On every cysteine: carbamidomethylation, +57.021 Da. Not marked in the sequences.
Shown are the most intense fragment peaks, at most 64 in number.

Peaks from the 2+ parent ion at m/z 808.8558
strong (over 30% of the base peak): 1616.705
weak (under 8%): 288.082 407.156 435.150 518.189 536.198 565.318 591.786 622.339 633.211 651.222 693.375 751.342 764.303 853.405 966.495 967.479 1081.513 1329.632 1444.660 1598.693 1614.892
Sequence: N[Deamidated]GDFTDLCAGPHVGR, probability 99%
Chemical formula: C67H101N21O24S
Calculated mass: 1615.7049 Da
Mass error: -4.9 ppm
Cleavages seen: 10 of 14
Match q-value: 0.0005
Protein match: Threonine--tRNA ligase (thrS, B2UMJ4)
Organism: Akkermansia muciniphila
Precursor neutral mass: 1615.697 Da
Stretches of unproven order: P11-R15
Annotation:
  1616.705 precursor
  853.405 y8
  622.339 y6
  693.375 y7
  565.318 y5
  1329.632 y12
  651.222 b6
  764.303 b7
  966.495 y9
  1081.513 y10
  751.342 y14^2+
  288.082 b3
  407.156 a4
  435.150 b4
  536.198 b5
  633.211 b6-H2O
  518.189 b5-H2O
  1444.660 y13
  591.786 y11^2+

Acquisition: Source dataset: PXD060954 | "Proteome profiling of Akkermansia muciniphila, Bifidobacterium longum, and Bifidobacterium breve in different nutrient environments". This one is from Akkermansia muciniphila ATCC BAA-835. Conditions of this sample: strain: ATCC BAA-835; treatment: monoculture; medium: BHI base medium; material: cell pellet; time: 24 h. Proteolysis: trypsin. MS used: timsTOF Pro.